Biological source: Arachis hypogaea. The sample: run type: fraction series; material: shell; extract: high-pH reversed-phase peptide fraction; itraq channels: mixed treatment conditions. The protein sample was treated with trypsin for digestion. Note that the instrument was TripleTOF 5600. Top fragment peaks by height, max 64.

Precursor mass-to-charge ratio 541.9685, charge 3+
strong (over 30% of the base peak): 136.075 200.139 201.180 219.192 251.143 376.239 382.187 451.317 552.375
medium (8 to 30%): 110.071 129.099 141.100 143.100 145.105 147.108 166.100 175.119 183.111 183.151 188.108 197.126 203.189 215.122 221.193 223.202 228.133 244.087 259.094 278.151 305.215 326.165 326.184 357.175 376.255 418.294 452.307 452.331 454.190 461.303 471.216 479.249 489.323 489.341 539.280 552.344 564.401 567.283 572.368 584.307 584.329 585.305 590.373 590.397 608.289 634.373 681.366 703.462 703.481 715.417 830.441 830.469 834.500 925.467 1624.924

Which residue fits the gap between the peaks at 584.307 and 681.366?
Gap 97.059: proline (P), residue mass 97.053.

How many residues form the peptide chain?
Residues: 12.

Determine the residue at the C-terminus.
Lysine, written K.

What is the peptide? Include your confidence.
NLGADLPIDYTK(itraq8)
Conf.: firm, 99%

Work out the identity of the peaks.
mz,ion
451.317,y_1
552.375,y_2
715.417,y_3
830.469,y_4
228.133,b_2
471.216,b_5
584.307,b_6
681.366,b_7
454.190,b_5-17
567.283,b_6-17
200.139,a_2
357.175,internal LGAD
136.075,Imm-Y
305.215,intact tag

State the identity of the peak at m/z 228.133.
At m/z 228.133 the ion is b_2, which denotes the first 2 residues (NL), charge 1+.

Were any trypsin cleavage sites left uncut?
Count: 0.

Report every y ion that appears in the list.
y1, y2, y3 and y4.

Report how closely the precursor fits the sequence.
The mass error is +0.9 ppm, as the calculated m/z is 541.9680.